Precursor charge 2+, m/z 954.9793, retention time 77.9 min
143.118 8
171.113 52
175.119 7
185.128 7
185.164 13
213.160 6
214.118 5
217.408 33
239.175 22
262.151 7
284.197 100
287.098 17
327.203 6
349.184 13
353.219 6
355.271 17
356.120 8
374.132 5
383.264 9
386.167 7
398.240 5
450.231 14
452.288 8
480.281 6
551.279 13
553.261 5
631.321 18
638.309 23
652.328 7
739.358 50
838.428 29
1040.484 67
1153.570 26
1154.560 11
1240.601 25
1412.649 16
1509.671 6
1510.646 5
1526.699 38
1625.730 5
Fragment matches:
m/z 175.12: y1
m/z 262.15: y2
m/z 349.18: y3
m/z 450.23: y4
m/z 551.28: y5
m/z 638.31: y6
m/z 739.36: y7
m/z 838.43: y8
m/z 1040.48: y10
m/z 1153.57: y11
m/z 1240.60: y12
m/z 1412.65: y13
m/z 1526.70: y14
m/z 171.11: b2
m/z 284.20: b3
m/z 383.26: b4
m/z 1509.67: y14-NH3
m/z 480.28: b5-NH3
m/z 652.33: b6-NH3
m/z 143.12: a2
m/z 355.27: a4
m/z 185.13: int(AL)
m/z 185.16: int(LV-CO)
m/z 213.16: int(LV)
m/z 214.12: int(VN)
m/z 287.10: int(ND[Carbamidomethyl])
m/z 327.20: int(LVN)
m/z 356.12: int(ND[Carbamidomethyl]S-H2O)
m/z 374.13: int(ND[Carbamidomethyl]S)
m/z 386.17: int(VND[Carbamidomethyl])
m/z 398.24: int(ALVN)
Sequences that fit: {"VALVND[Carbamidomethyl]SLSDVTSTTSSR": 0.90}
Modifications: carbamidomethylation on D6
Molecular formula: C77H133N23O33
Monoisotopic mass: 1907.9436 Da
Mass error: +0.2 ppm
Matched intensity: 84%
Backbone bonds with an ion: 15 of 17
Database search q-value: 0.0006
Species: Homo sapiens
Measured neutral mass: 1907.944 Da

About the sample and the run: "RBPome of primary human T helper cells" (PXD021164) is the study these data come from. organism=Homo sapiens. Sample conditions: material: CD4+ T helper cells (TH0 culture); treatment: UV crosslinking; extract: oligo-dT RNA interactome capture eluate, RNase treated. The proteins were cleaved with trypsin. The instrument was Q Exactive HF, and the fragmentation method was HCD.